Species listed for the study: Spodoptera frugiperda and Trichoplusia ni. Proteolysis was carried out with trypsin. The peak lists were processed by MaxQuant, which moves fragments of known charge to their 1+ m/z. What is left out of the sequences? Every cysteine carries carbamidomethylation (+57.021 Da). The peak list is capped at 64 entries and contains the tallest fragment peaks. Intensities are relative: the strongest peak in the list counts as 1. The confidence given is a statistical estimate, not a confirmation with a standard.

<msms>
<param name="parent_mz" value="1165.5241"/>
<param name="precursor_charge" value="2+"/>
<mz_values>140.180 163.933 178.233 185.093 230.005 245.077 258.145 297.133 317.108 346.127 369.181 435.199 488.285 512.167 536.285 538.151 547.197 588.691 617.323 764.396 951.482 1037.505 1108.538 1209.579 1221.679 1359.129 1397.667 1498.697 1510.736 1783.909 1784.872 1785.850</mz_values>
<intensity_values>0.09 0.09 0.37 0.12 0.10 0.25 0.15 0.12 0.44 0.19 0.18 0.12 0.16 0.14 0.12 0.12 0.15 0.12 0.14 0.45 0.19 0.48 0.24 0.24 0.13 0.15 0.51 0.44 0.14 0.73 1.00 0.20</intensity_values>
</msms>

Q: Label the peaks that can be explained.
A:
ion	m/z
y12	1397.667
y8	1037.505
y6	764.396
y13	1498.697
b3	317.108
int. DE	245.077
y10	1209.579
y9	1108.538
y4	488.285
y2-NH3	258.145
b5	547.197
y5	617.323
int. PS	185.093

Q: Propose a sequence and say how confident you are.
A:
1. SNDETPSTTSTTASWFENVQK (confidence 99%)

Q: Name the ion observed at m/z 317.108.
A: The signal at m/z 317.108 is annotated b3: the first 3 residues (SND), charge 1+.

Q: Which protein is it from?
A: Vesicle transport protein (LOC113496555, A0A7E5VTE5, Trichoplusia ni), residues 37 to 57.

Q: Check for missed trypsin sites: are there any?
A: Missed sites: 0.